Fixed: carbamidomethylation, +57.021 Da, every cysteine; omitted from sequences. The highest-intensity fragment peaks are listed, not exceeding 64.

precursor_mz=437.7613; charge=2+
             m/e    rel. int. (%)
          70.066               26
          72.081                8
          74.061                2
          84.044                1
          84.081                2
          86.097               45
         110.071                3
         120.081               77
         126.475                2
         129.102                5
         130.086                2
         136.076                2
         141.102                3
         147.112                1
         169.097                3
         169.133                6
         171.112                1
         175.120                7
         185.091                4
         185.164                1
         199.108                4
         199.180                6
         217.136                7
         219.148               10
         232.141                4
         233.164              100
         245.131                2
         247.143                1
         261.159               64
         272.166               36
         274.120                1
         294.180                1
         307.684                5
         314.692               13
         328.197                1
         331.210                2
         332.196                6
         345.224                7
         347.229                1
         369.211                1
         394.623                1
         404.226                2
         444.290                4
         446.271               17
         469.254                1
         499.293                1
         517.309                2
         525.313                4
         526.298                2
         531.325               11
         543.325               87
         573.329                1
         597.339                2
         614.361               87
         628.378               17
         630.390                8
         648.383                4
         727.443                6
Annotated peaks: 175.120 [y1 +R], 232.141 [y2 +G], 345.224 [y3 +L], 446.271 [y4 +T], 543.325 [y5 +P], 272.166 [y5(2+)], 614.361 [y6 +A], 307.684 [y6(2+)], 727.443 [y7 +L], 261.159 [b2 +FL], 332.196 [b3 +A], 328.197 [y3-17], 525.313 [y5-18], 526.298 [y5-17], 597.339 [y6-17], 233.164 [a2], 141.102 [int AP-28], 169.097 [int AP], 171.112 [int LG], 199.108 [int PT], 369.211 [int PTLG], 70.066 [P immonium], 74.061 [T immonium], 86.097 [L/I immonium], 120.081 [F immonium]
Assignment: FLAPTLGR 0.99
Modifications: none
Chemical formula: C41H67N11O10
Mass error: +0.9 ppm
Cleavages seen: 7 of 7
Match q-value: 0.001
Source protein: Protein YOP1 (SMACR_06633, A0A8S8ZLR5)
Residues: 140-147
Protein's organism: Sordaria macrospora
Cleavage: one end was not made by the enzyme
Residues the ladder does not order: none

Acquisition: Organism of origin: Sordaria macrospora. Proteins were digested with trypsin.